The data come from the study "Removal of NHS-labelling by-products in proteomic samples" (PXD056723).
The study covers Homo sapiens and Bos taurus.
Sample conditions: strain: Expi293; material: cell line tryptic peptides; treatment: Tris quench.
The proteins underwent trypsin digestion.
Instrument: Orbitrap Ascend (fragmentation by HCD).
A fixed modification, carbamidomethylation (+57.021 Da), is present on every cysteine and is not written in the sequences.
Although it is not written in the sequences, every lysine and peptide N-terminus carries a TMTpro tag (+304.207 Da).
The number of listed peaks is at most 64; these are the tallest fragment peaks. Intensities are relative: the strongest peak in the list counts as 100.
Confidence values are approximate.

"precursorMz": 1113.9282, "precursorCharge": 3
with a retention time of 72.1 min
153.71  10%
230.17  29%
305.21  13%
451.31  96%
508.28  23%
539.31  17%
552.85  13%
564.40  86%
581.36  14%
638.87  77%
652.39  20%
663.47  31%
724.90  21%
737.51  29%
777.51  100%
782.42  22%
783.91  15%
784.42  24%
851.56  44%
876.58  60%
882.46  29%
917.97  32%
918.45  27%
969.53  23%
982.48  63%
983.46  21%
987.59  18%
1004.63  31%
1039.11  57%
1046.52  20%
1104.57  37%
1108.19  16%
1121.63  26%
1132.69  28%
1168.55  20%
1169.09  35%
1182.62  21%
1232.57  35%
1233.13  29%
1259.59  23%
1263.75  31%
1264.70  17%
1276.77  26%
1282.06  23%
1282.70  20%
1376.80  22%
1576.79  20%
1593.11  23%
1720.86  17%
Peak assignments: 451.31 [y1], 564.40 [y2], 663.47 [y3], 777.51 [y4], 876.58 [y5], 1004.63 [y6], 1132.69 [y7], 1263.75 [y8], 1376.80 [y9], 737.51 [b1], 851.56 [b2], 552.85 [b5^2+], 581.36 [b6^2+], 638.87 [b7^2+], 724.90 [b9^2+], 782.42 [b10^2+], 882.46 [b12^2+], 917.97 [b13^2+], 982.48 [b14^2+], 1104.57 [b16^2+], 987.59 [y6-17], 305.21 [cleaved tag]
Sequences that fit: {"KNPGVGN[Deamidated]GDDEAAELMQQVNVLK": "high, 99%"}
Modifications: deamidation on N7
Matched intensity: 59%
Observed mass: 3338.763 Da